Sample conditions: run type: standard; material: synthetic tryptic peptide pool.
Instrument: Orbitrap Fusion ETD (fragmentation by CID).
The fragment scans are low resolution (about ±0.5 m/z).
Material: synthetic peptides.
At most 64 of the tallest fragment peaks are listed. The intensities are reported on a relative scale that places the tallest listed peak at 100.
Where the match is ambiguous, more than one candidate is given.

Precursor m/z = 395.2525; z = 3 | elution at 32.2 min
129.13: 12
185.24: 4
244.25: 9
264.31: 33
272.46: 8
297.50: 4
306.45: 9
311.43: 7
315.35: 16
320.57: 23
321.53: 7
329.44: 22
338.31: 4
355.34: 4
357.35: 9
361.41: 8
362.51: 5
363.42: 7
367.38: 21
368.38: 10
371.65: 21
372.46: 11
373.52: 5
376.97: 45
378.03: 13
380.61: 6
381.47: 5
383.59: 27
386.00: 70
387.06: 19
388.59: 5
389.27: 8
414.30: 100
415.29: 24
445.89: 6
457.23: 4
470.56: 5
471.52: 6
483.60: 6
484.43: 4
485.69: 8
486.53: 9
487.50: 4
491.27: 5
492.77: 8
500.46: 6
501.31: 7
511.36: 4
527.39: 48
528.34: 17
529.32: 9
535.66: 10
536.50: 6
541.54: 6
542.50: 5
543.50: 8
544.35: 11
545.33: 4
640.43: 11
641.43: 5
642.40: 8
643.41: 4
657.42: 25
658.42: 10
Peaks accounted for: 129.13 (y1-18) | 244.25 (y2) | 264.31 (y5^2) | 329.44 (b6^2) | 357.35 (y3) | 376.97 (b7-18^2) | 386.00 (b7^2) | 414.30 (y4) | 415.29 (y4 M+1) | 457.23 (b4) | 527.39 (y5) | 528.34 (y5 M+1) | 544.35 (b5) | 545.33 (b5 M+1) | 640.43 (y6) | 641.43 (y6 M+1) | 657.42 (b6) | 658.42 (b6 M+1)
First choice: LKQSSLLGLPK, probability 99%
Modified residues: none
Chemical formula: C54H98N14O15
Calculated mass: 1182.7336 Da
Precursor error: +1.7 ppm
Matched intensity: 54%
Cleavages seen: 6 of 10
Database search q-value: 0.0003
Specificity: one end was not made by the enzyme